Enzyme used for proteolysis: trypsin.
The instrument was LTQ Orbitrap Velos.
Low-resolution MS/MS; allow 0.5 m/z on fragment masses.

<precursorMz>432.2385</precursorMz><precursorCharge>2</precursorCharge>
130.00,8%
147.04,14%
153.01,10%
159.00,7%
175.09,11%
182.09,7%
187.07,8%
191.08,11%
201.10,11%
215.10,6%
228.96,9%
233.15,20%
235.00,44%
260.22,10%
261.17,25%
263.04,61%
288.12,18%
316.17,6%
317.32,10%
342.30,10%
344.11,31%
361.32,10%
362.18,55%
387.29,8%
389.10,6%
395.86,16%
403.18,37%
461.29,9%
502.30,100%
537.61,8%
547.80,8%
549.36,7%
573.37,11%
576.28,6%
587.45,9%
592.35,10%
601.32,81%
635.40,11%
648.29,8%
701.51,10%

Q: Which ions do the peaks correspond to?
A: {"175.09": "y1", "288.12": "y2", "403.18": "y3", "502.30": "y4", "601.32": "y5", "263.04": "b2", "362.18": "b3", "461.29": "b4", "576.28": "b5", "344.11": "b3-H2O", "235.00": "a2"}

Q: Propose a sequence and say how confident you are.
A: DFVVDLR [secure]

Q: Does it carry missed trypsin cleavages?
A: Missed sites: 0.